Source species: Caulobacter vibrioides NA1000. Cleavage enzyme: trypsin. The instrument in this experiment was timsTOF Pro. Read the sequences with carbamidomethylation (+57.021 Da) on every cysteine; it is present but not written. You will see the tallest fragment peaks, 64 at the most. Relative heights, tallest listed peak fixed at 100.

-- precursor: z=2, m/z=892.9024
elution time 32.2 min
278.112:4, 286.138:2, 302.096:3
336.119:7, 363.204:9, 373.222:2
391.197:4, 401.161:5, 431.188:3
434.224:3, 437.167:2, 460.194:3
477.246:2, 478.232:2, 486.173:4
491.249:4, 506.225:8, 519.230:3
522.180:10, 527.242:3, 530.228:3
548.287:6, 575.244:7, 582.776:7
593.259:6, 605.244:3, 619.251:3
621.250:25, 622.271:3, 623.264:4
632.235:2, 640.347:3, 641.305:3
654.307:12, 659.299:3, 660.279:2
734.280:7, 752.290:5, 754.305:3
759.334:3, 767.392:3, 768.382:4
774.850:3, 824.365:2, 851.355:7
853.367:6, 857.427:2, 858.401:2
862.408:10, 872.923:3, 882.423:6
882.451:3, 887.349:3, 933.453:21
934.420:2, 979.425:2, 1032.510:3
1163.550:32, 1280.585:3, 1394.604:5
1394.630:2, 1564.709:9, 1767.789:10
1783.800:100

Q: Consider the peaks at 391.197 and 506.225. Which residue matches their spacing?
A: Subtraction gives 115.028, which matches the residue mass of aspartate (D) (115.027).

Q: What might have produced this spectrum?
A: GYGLDDPNADIYGDTAK - almost certain

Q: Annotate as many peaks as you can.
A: 621.250 (b6), 654.307 (y6), 363.204 (a4), 1564.709 (y15), 506.225 (b5), 582.776 (y11²⁺), 593.259 (a6), 882.423 (y8), 1394.604 (y13), 391.197 (b4), 278.112 (b3), 491.249 (y5), 767.392 (y7), 434.224 (y4), 437.167 (internal YGDT), 478.232 (a5), 286.138 (internal GLD)
Apparently also in the isolation window: YGDADVMVAGGAEAAVCK (2+), giving 336.119 (b3), 477.246 (y4), 522.180 (b5), 548.287 (y5), 752.290 (b7), 851.355 (b8), 862.408 (y9), 1032.510 (y11), 1163.550 (y12)